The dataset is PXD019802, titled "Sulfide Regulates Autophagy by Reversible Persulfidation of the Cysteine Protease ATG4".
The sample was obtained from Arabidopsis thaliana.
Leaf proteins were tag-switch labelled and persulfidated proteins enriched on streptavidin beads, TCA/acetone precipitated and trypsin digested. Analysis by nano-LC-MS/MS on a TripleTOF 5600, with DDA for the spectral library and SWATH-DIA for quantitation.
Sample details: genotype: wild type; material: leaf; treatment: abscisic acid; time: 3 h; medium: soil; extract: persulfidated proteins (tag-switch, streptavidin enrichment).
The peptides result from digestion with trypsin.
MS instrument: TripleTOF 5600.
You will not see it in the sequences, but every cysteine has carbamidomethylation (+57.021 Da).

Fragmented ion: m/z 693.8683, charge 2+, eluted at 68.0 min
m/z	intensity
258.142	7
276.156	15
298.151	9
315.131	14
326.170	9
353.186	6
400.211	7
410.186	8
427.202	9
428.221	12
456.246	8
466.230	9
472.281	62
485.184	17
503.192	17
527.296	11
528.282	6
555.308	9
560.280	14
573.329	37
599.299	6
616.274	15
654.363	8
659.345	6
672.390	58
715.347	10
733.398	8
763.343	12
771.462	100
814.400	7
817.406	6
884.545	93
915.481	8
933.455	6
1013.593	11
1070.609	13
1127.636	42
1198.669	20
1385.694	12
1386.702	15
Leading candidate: GMAGGEIVVTPVEK
Match confidence: 99%
Could also be: n/a
Mods: none
Elemental formula: C60H103N15O20S
Error: -0.3 ppm
Share of listed intensity explained: 76%
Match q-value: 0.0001
Stretches of unproven order: G1-M2, P11-V12, E13-K14
What each peak is:
258.142	7	y2-H2O
276.156	15	y2
298.151	9	n/a
315.131	14	internal-AGGE
326.170	9	internal-PVE
353.186	6	n/a
400.211	7	n/a
410.186	8	n/a
427.202	9	n/a
428.221	12	n/a
456.246	8	n/a
466.230	9	n/a
472.281	62	y4
485.184	17	b6-H2O
503.192	17	b6
527.296	11	y10-NH3^2
528.282	6	n/a
555.308	9	y5-H2O
560.280	14	n/a
573.329	37	y5
599.299	6	n/a
616.274	15	b7
654.363	8	n/a
659.345	6	n/a
672.390	58	y6
715.347	10	b8
733.398	8	n/a
763.343	12	n/a
771.462	100	y7
814.400	7	b9
817.406	6	n/a
884.545	93	y8
915.481	8	n/a
933.455	6	n/a
1013.593	11	y9
1070.609	13	y10
1127.636	42	y11
1198.669	20	y12
1385.694	12	n/a
1386.702	15	n/a